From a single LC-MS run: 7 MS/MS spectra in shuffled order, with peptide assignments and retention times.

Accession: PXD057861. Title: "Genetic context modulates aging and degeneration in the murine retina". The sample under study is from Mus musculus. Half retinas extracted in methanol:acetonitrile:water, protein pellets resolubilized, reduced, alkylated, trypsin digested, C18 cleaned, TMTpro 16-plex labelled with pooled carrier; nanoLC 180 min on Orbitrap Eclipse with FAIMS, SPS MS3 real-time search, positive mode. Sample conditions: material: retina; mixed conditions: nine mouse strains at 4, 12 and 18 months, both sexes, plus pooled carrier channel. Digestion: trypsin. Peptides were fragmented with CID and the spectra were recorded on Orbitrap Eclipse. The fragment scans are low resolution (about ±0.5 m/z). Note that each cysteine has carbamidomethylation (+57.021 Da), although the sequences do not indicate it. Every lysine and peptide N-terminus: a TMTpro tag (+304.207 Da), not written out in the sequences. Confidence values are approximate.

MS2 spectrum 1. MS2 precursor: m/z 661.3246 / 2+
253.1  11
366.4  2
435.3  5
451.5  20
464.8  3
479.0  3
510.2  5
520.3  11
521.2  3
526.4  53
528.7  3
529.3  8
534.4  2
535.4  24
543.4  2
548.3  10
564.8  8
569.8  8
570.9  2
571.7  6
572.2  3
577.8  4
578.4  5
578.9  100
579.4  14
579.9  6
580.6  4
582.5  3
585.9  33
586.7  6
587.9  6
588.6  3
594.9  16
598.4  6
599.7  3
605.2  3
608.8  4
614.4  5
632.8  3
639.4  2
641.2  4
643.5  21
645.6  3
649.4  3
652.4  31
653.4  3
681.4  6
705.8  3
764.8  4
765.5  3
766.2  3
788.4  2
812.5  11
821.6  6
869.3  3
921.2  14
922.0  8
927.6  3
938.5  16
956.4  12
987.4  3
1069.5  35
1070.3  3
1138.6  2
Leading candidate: NDFMGSLSF
Chance of being right: 99%
Other contenders: none
Matched peaks:
253.1  11 y2
366.4  2 ?
435.3  5 y4-H2O
451.5  20 ?
464.8  3 ?
479.0  3 ?
510.2  5 y5
520.3  11 ?
521.2  3 ?
526.4  53 ?
528.7  3 ?
529.3  8 ?
534.4  2 b2
535.4  24 ?
543.4  2 ?
548.3  10 ?
564.8  8 ?
569.8  8 ?
570.9  2 ?
571.7  6 ?
572.2  3 ?
577.8  4 ?
578.4  5 ?
578.9  100 ?
579.4  14 ?
579.9  6 ?
580.6  4 ?
582.5  3 ?
585.9  33 ?
586.7  6 ?
587.9  6 ?
588.6  3 ?
594.9  16 ?
598.4  6 ?
599.7  3 ?
605.2  3 ?
608.8  4 ?
614.4  5 ?
632.8  3 ?
639.4  2 ?
641.2  4 y6
643.5  21 ?
645.6  3 ?
649.4  3 ?
652.4  31 parent-H2O(2+)
653.4  3 ?
681.4  6 b3
705.8  3 ?
764.8  4 ?
765.5  3 ?
766.2  3 ?
788.4  2 y7
812.5  11 b4
821.6  6 ?
869.3  3 b5
921.2  14 ?
922.0  8 ?
927.6  3 ?
938.5  16 b6-H2O
956.4  12 b6
987.4  3 ?
1069.5  35 b7
1070.3  3 ?
1138.6  2 b8-H2O
Eluted at 123.6 min

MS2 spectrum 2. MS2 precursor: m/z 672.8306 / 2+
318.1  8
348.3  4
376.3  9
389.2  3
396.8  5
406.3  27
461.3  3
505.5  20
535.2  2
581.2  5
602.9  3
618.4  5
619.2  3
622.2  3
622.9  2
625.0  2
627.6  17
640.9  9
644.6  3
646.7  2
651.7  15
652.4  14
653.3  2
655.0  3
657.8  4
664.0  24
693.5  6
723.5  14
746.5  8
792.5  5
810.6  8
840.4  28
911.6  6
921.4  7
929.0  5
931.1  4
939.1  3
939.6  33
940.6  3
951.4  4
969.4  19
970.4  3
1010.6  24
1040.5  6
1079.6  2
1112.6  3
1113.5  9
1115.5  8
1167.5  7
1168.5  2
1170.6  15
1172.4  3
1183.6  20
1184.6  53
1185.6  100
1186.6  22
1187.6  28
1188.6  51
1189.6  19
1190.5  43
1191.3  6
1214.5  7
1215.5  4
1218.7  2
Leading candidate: AEFASEACR
Chance of being right: 99%
Other contenders: none
Matched peaks:
318.1  8 y2-NH3
348.3  4 a1
376.3  9 b1
389.2  3 y3-NH3
396.8  5 ?
406.3  27 y3
461.3  3 ?
505.5  20 b2
535.2  2 y4
581.2  5 ?
602.9  3 ?
618.4  5 ?
619.2  3 ?
622.2  3 ?
622.9  2 ?
625.0  2 ?
627.6  17 ?
640.9  9 ?
644.6  3 ?
646.7  2 ?
651.7  15 ?
652.4  14 b3
653.3  2 b3 isotope
655.0  3 ?
657.8  4 ?
664.0  24 parent-H2O(2+)
693.5  6 y6
723.5  14 b4
746.5  8 ?
792.5  5 b5-H2O
810.6  8 b5
840.4  28 y7
911.6  6 ?
921.4  7 b6-H2O
929.0  5 ?
931.1  4 ?
939.1  3 ?
939.6  33 b6
940.6  3 b6 isotope
951.4  4 y8-H2O
969.4  19 y8
970.4  3 y8 isotope
1010.6  24 b7
1040.5  6 ?
1079.6  2 ?
1112.6  3 ?
1113.5  9 ?
1115.5  8 ?
1167.5  7 ?
1168.5  2 ?
1170.6  15 b8
1172.4  3 ?
1183.6  20 ?
1184.6  53 ?
1185.6  100 ?
1186.6  22 ?
1187.6  28 ?
1188.6  51 ?
1189.6  19 ?
1190.5  43 ?
1191.3  6 ?
1214.5  7 ?
1215.5  4 ?
1218.7  2 ?
Eluted at 45.4 min

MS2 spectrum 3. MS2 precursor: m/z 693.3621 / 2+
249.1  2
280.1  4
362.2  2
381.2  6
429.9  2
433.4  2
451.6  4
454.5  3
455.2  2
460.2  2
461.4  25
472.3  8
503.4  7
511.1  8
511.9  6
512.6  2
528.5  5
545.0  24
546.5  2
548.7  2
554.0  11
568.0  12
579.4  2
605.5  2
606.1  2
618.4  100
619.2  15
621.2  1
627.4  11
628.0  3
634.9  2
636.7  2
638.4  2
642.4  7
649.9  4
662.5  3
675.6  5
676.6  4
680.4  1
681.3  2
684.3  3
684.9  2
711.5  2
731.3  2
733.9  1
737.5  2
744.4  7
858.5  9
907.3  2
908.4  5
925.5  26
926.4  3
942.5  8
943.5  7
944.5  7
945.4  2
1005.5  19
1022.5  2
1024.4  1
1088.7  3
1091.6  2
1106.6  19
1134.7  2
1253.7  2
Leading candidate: GVPWNFTFN
Chance of being right: 99%
Other contenders: none
Matched peaks:
249.1  2 ?
280.1  4 y2
362.2  2 ?
381.2  6 y3
429.9  2 ?
433.4  2 a2
451.6  4 ?
454.5  3 ?
455.2  2 ?
460.2  2 ?
461.4  25 b2
472.3  8 ?
503.4  7 ?
511.1  8 ?
511.9  6 ?
512.6  2 ?
528.5  5 ?
545.0  24 ?
546.5  2 ?
548.7  2 ?
554.0  11 ?
568.0  12 ?
579.4  2 ?
605.5  2 ?
606.1  2 ?
618.4  100 ?
619.2  15 ?
621.2  1 ?
627.4  11 ?
628.0  3 ?
634.9  2 ?
636.7  2 ?
638.4  2 ?
642.4  7 y5
649.9  4 ?
662.5  3 ?
675.6  5 ?
676.6  4 ?
680.4  1 ?
681.3  2 ?
684.3  3 ?
684.9  2 ?
711.5  2 ?
731.3  2 ?
733.9  1 ?
737.5  2 ?
744.4  7 b4
858.5  9 b5
907.3  2 ?
908.4  5 y7-NH3
925.5  26 y7
926.4  3 y7 isotope
942.5  8 ?
943.5  7 ?
944.5  7 ?
945.4  2 ?
1005.5  19 b6
1022.5  2 ?
1024.4  1 ?
1088.7  3 b7-H2O
1091.6  2 ?
1106.6  19 b7
1134.7  2 ?
1253.7  2 b8
Eluted at 128.7 min

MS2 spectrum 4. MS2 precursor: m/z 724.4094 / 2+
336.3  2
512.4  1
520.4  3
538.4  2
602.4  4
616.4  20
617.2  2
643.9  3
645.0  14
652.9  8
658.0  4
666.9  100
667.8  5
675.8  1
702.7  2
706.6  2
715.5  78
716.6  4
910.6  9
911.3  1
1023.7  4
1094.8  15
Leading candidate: LTLYDIAHTP
Chance of being right: 99%
Other contenders: none
Matched peaks:
336.3  2 y3-H2O
512.4  1 ?
520.4  3 y5-H2O
538.4  2 y5
602.4  4 ?
616.4  20 b8(2+)
617.2  2 ?
643.9  3 ?
645.0  14 ?
652.9  8 ?
658.0  4 b9-H2O(2+)
666.9  100 b9(2+)
667.8  5 ?
675.8  1 ?
702.7  2 ?
706.6  2 ?
715.5  78 parent-H2O(2+)
716.6  4 ?
910.6  9 b5
911.3  1 ?
1023.7  4 b6
1094.8  15 b7
Eluted at 98.4 min

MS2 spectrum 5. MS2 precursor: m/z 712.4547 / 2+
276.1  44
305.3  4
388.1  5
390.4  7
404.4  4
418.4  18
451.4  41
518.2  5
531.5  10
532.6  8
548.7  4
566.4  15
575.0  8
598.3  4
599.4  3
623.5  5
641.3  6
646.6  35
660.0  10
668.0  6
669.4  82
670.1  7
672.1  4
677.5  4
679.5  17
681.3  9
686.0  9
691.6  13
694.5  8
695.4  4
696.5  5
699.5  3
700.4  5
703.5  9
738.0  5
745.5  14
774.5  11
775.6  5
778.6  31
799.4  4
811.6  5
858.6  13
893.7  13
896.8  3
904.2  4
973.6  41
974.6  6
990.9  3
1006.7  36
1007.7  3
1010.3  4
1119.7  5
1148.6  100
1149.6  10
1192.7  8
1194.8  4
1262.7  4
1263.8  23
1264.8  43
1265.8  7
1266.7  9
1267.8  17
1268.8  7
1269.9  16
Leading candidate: ILDVLDK
Chance of being right: 99%
Other contenders: none
Matched peaks:
276.1  44 ?
305.3  4 ?
388.1  5 ?
390.4  7 a1
404.4  4 ?
418.4  18 b1
451.4  41 y1
518.2  5 ?
531.5  10 b2
532.6  8 ?
548.7  4 ?
566.4  15 y2
575.0  8 ?
598.3  4 ?
599.4  3 ?
623.5  5 ?
641.3  6 ?
646.6  35 b3
660.0  10 ?
668.0  6 ?
669.4  82 ?
670.1  7 ?
672.1  4 ?
677.5  4 ?
679.5  17 y3
681.3  9 ?
686.0  9 ?
691.6  13 ?
694.5  8 ?
695.4  4 ?
696.5  5 ?
699.5  3 ?
700.4  5 ?
703.5  9 parent-H2O(2+)
738.0  5 ?
745.5  14 b4
774.5  11 ?
775.6  5 ?
778.6  31 y4
799.4  4 ?
811.6  5 ?
858.6  13 b5
893.7  13 y5
896.8  3 ?
904.2  4 ?
973.6  41 b6
974.6  6 b6 isotope
990.9  3 ?
1006.7  36 y6
1007.7  3 y6 isotope
1010.3  4 ?
1119.7  5 ?
1148.6  100 ?
1149.6  10 ?
1192.7  8 ?
1194.8  4 ?
1262.7  4 ?
1263.8  23 ?
1264.8  43 ?
1265.8  7 ?
1266.7  9 ?
1267.8  17 ?
1268.8  7 ?
1269.9  16 ?
Eluted at 108.6 min

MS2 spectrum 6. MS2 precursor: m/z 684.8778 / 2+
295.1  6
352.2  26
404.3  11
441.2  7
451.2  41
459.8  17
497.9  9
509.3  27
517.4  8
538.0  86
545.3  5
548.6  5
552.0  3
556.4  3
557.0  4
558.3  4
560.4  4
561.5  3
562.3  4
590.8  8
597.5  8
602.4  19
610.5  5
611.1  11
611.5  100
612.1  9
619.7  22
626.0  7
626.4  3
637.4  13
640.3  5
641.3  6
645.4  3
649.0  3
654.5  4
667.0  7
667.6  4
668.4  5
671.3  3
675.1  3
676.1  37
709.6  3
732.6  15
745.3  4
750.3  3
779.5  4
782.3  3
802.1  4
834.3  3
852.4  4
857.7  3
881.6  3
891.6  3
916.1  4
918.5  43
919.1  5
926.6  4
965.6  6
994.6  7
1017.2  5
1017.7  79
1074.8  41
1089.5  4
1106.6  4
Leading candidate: VLSGAWVGFE
Chance of being right: 99%
Other contenders: none
Matched peaks:
295.1  6 y2
352.2  26 y3
404.3  11 b1
441.2  7 ?
451.2  41 y4
459.8  17 ?
497.9  9 ?
509.3  27 ?
517.4  8 b2
538.0  86 ?
545.3  5 ?
548.6  5 ?
552.0  3 ?
556.4  3 ?
557.0  4 ?
558.3  4 ?
560.4  4 ?
561.5  3 ?
562.3  4 ?
590.8  8 ?
597.5  8 ?
602.4  19 ?
610.5  5 ?
611.1  11 ?
611.5  100 ?
612.1  9 ?
619.7  22 ?
626.0  7 ?
626.4  3 ?
637.4  13 y5
640.3  5 ?
641.3  6 ?
645.4  3 ?
649.0  3 ?
654.5  4 ?
667.0  7 ?
667.6  4 ?
668.4  5 ?
671.3  3 ?
675.1  3 ?
676.1  37 parent-H2O(2+)
709.6  3 ?
732.6  15 b5
745.3  4 ?
750.3  3 ?
779.5  4 ?
782.3  3 ?
802.1  4 ?
834.3  3 y8-H2O
852.4  4 y8
857.7  3 ?
881.6  3 ?
891.6  3 ?
916.1  4 ?
918.5  43 b6
919.1  5 ?
926.6  4 ?
965.6  6 y9
994.6  7 ?
1017.2  5 ?
1017.7  79 b7
1074.8  41 b8
1089.5  4 ?
1106.6  4 ?
Eluted at 130.7 min

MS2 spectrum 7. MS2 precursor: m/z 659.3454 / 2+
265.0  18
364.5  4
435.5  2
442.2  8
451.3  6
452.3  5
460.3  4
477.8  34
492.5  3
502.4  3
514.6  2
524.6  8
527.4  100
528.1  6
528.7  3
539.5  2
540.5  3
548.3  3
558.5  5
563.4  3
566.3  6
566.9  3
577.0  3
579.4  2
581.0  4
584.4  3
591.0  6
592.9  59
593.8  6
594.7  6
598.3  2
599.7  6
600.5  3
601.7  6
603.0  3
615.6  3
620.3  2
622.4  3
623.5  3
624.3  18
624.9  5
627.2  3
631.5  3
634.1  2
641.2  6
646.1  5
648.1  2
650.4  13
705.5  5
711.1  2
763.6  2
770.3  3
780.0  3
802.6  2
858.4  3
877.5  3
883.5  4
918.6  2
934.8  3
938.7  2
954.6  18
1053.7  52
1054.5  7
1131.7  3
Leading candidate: FFGNLAVMD
Chance of being right: 99%
Other contenders: none
Matched peaks:
265.0  18 y2
364.5  4 ?
435.5  2 ?
442.2  8 ?
451.3  6 ?
452.3  5 ?
460.3  4 ?
477.8  34 ?
492.5  3 ?
502.4  3 ?
514.6  2 ?
524.6  8 ?
527.4  100 ?
528.1  6 ?
528.7  3 ?
539.5  2 ?
540.5  3 ?
548.3  3 y5
558.5  5 ?
563.4  3 ?
566.3  6 ?
566.9  3 ?
577.0  3 ?
579.4  2 ?
581.0  4 ?
584.4  3 ?
591.0  6 ?
592.9  59 ?
593.8  6 ?
594.7  6 ?
598.3  2 ?
599.7  6 ?
600.5  3 ?
601.7  6 ?
603.0  3 ?
615.6  3 ?
620.3  2 ?
622.4  3 ?
623.5  3 ?
624.3  18 ?
624.9  5 ?
627.2  3 ?
631.5  3 ?
634.1  2 ?
641.2  6 ?
646.1  5 ?
648.1  2 ?
650.4  13 parent-H2O(2+)
705.5  5 ?
711.1  2 ?
763.6  2 ?
770.3  3 ?
780.0  3 ?
802.6  2 ?
858.4  3 ?
877.5  3 ?
883.5  4 b5
918.6  2 ?
934.8  3 ?
938.7  2 ?
954.6  18 b6
1053.7  52 b7
1054.5  7 b7 isotope
1131.7  3 ?
Eluted at 132.2 min